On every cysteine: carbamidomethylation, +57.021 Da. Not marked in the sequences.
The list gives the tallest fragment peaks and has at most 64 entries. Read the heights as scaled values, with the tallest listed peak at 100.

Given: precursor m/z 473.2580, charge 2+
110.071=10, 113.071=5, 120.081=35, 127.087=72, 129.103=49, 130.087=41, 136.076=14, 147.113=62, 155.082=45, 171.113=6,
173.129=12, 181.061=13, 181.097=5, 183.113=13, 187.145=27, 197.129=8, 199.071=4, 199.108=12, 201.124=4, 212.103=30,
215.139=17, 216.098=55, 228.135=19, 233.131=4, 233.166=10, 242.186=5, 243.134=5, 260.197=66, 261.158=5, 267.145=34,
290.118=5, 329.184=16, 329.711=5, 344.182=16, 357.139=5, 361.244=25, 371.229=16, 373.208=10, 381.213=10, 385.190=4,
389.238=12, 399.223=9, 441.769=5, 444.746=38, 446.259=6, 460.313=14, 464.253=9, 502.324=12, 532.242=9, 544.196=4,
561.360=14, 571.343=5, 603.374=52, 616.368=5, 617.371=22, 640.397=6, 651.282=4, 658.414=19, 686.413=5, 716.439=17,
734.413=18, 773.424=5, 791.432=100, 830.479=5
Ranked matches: {"GPGMTLQ(+0.98)LK": "99%"}
Mods: deamidation on Q7
Formula: C41H72N10O13S
Calculated mass: 944.5001 Da
Precursor mass error: +1.4 ppm
Share of listed intensity explained: 59%
Backbone bonds with an ion: 8 of 8
Stretches of unproven order: none
Annotated peaks:
791.432  y7
127.087  a2
260.197  y2
147.113  y1
603.374  y5
129.103  y1-H2O
155.082  b2
130.087  y1-NH3
444.746  y8^2
212.103  b3
187.145  internal TL-CO
734.413  y6
215.139  internal TL
371.229  y3-H2O
344.182  internal TLQ(+0.98)
502.324  y4
389.238  y3
464.253  precursor-H2O^2
197.129  internal TL-H2O
242.186  y2-H2O
243.134  internal LQ(+0.98)
290.118  internal GMT
773.424  y7-H2O

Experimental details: Derived from Homo sapiens. Precursors were fragmented using HCD.